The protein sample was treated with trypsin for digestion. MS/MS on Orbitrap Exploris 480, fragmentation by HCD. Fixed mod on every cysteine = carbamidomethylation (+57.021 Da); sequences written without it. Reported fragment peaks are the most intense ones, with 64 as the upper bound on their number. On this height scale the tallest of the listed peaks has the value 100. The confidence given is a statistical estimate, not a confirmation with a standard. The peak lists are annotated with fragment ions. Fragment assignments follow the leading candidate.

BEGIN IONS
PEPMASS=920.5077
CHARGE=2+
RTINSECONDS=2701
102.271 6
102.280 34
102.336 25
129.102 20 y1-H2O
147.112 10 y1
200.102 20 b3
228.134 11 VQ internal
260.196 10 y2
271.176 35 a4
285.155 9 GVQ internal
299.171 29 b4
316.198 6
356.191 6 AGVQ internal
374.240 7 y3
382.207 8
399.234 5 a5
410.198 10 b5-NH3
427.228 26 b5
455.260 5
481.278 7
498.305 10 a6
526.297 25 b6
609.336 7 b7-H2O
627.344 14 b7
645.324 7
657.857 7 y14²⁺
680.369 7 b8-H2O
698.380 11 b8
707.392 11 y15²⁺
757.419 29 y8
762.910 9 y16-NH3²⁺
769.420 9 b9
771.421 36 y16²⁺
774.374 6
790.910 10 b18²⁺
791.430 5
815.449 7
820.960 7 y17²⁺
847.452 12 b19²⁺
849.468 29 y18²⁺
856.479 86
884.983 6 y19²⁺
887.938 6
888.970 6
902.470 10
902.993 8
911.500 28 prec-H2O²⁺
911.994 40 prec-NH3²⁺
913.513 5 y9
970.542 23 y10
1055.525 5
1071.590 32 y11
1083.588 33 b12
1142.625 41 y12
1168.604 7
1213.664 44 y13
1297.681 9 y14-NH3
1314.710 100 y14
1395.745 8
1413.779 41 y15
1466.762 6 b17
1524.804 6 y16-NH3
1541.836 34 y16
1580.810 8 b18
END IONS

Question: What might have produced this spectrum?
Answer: AAGVQVTAATGRPGASANIK
Conf.: 99%

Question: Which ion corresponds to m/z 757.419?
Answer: Peak m/z 757.419 -> y8: the last 8 residues (PGASANIK), charge 1+.